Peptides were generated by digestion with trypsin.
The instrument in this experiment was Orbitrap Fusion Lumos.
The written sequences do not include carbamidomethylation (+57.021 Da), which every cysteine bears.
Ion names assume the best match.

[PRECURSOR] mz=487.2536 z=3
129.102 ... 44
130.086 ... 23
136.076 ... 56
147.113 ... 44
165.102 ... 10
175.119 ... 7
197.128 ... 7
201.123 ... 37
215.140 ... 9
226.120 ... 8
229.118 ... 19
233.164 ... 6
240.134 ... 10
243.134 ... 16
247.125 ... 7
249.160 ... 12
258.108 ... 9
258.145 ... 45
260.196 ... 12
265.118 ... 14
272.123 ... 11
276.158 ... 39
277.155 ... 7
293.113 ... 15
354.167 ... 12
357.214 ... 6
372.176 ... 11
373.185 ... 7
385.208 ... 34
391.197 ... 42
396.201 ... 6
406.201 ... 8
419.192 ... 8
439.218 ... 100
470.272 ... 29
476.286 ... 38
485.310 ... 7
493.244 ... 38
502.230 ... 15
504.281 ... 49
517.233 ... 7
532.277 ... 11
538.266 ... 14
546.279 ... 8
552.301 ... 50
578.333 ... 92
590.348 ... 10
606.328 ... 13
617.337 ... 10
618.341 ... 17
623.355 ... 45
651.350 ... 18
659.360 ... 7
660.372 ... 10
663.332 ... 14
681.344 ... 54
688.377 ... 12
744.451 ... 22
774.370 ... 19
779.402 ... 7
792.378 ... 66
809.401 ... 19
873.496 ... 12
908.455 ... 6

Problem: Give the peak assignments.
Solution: 129.10 -> y1-H2O, 130.09 -> y1-NH3, 136.08 -> imm Y, 147.11 -> y1, 201.12 -> int(DI-CO), 215.14 -> int(EI-CO), 229.12 -> int(DI), 243.13 -> int(EI), 249.16 -> int(IY-CO), 258.11 -> int(QE), 258.15 -> y2-H2O, 265.12 -> int(YE-CO), 276.16 -> y2, 277.16 -> int(IY), 293.11 -> int(YE), 357.21 -> int(KDI), 373.19 -> b3-H2O, 391.20 -> b3, 396.20 -> y6-H2O 2+, 439.22 -> y3, 476.29 -> a4, 504.28 -> b4, 552.30 -> y4, 623.36 -> a5, 651.35 -> b5, 663.33 -> y5-H2O, 681.34 -> y5, 779.40 -> b6, 792.38 -> y6-NH3, 809.40 -> y6, 908.46 -> b7

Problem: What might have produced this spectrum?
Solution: FKDIFQEIYEK [confident]

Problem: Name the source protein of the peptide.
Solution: Isocitrate dehydrogenase [NADP] (g.34857, A0A1B6GLY1, Cuerna arida), residues 221 to 231 (shared; other genes: 2).

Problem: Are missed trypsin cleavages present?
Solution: 1 left uncut: after K2.

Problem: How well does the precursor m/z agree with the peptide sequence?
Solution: The deviation from the calculated m/z of 487.2538 is -0.3 ppm.